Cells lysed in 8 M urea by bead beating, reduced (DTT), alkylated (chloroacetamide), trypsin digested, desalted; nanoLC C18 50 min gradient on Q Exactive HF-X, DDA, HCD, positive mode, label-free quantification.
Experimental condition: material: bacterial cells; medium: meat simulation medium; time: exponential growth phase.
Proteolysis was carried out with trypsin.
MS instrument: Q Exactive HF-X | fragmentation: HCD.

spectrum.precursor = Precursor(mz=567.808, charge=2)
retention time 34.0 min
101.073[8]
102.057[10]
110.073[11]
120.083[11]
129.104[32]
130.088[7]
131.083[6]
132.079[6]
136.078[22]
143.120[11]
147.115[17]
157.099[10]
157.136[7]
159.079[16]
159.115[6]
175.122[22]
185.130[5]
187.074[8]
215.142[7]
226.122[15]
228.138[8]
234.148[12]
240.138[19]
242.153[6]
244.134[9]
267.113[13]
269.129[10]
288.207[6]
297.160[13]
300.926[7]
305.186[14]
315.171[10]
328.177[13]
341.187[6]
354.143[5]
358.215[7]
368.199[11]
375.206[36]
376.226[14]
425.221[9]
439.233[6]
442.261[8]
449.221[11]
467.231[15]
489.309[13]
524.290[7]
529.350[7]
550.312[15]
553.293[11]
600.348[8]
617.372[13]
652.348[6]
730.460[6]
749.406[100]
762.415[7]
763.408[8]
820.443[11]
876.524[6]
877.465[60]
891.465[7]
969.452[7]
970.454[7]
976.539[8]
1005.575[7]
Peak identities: 749.41 is y6 | 877.47 is y8 | 375.21 is y6 2+ | 129.10 is VG-CO internal | 136.08 is imm. Y | 175.12 is y1 | 240.14 is b3-H2O | 159.08 is b2 | 226.12 is PQ internal | 297.16 is b4-H2O | 820.44 is y7 | 368.20 is b5-H2O | 157.10 is VG internal | 315.17 is b4 | 425.22 is y3 | 244.13 is SVG internal | 101.07 is imm. Q | 976.54 is y9 | 228.14 is QV internal | 524.29 is y4 | 652.35 is y5 | 439.23 is y8 2+ | 131.08 is a2
Best hit: ASVGAPQVSYR
Estimated confidence: very high, 99%
Explained intensity: 54% | Cleavage: one end was not made by the enzyme | Order taken from the database: A1-S2, S9-Y10